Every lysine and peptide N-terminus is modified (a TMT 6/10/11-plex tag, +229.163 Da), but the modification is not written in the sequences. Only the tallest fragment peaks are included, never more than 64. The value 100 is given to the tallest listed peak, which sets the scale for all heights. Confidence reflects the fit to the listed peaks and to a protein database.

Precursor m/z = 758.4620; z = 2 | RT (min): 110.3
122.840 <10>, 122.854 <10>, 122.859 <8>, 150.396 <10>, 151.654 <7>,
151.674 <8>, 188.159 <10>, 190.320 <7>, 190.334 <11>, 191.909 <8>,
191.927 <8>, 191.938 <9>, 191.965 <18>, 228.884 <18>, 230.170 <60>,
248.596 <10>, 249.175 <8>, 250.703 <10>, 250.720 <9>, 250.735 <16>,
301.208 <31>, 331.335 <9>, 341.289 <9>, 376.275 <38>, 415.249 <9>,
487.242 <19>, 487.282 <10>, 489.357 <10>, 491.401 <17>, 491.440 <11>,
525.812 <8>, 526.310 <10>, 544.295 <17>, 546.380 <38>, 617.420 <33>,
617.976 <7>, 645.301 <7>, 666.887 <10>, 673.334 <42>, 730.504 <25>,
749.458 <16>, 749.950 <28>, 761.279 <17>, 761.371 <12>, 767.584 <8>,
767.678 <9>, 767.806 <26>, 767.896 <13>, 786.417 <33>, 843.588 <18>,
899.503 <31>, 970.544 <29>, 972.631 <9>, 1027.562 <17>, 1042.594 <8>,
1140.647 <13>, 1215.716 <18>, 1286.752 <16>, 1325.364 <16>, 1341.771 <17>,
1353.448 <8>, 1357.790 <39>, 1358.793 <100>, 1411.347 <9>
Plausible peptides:
  ANEEILAGLK: 99%
PTMs: only the fixed ones; Formula: C62[13C]8H120N14[15N]2O20; Theoretical neutral mass: 1514.9074 Da; Share of listed intensity explained: 46%; Cleavages seen: 9 of 9; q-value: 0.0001; Residues whose order the peaks leave open: none
Explained peaks:
y1+: 376.28
y2+: 489.36
y3+: 546.38
y4+: 617.42
y5+: 730.50
y6+: 843.59
y7+: 972.63
y9+: 1215.72
b1+: 301.21
b2+: 415.25
b3+: 544.30
b4+: 673.33
b5+: 786.42
b6+: 899.50
b7+: 970.54
b8+: 1027.56
b9+: 1140.65
parent-H2O++: 749.46
parent-NH3++: 749.95
intact tag: 230.17

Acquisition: The sample material stems from Lacticaseibacillus rhamnosus. Experimental condition: strain: BS-Pro-8 (KCTC 15876BP); material: bacterial vesicles (extracellular vesicles and cell-derived vesicles, pooled); method: TMT 6-plex, nano-LC C18, Orbitrap Exploris 480; tmt channels: extracellular vesicles and cell-derived vesicles. Digestion was done with trypsin. Fragmentation method: HCD.